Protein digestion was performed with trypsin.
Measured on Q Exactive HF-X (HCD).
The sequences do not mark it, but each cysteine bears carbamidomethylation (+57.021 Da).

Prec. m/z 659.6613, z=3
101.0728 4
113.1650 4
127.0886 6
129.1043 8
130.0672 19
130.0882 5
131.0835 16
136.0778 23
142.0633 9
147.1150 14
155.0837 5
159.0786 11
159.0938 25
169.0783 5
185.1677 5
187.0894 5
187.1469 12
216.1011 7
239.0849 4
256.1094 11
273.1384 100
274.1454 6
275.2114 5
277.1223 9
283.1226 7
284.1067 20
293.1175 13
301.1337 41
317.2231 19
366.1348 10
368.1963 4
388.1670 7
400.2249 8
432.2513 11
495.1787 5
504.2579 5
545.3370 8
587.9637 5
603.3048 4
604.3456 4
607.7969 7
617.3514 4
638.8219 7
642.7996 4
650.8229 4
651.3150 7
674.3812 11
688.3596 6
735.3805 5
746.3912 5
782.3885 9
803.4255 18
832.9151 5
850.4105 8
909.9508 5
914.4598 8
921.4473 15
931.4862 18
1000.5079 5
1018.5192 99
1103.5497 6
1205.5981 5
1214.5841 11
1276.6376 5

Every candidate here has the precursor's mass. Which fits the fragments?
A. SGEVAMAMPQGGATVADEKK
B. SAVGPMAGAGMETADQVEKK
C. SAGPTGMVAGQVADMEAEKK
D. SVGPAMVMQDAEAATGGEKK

C, peptide SAGPTGMVAGQVADMEAEKK. Totals of matched b and y ions: 3 for A, 5 for B, 15 for C and 2 for D.

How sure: very high
Peaks accounted for: {"y_1": 147.1150, "y_2": 275.2114, "y_6": 735.3805, "y_6 2+": 368.1963, "y_7": 850.4105, "y_8": 921.4473, "y_11": 1205.5981, "y_11 2+": 603.3048, "y_12": 1276.6376, "y_12 2+": 638.8219, "y_13 2+": 688.3596, "y_15 2+": 782.3885, "y_16 2+": 832.9151, "y_17 3+": 587.9637, "y_18 2+": 909.9508, "b_2": 159.0786, "b_3": 216.1011, "y_1-H2O": 129.1043, "y_1-NH3": 130.0882, "a_2": 131.0835, "imm Q": 101.0728}
Probable second peptide in the scan: NWSQEEIDGIK, charge 2, m/z 659.82; its peaks: b_2 301.1337, y_3 317.2231, b_3 388.1670, y_4 432.2513, y_5 545.3370, y_6 674.3812, y_7 803.4255, y_8 931.4862, y_9 1018.5192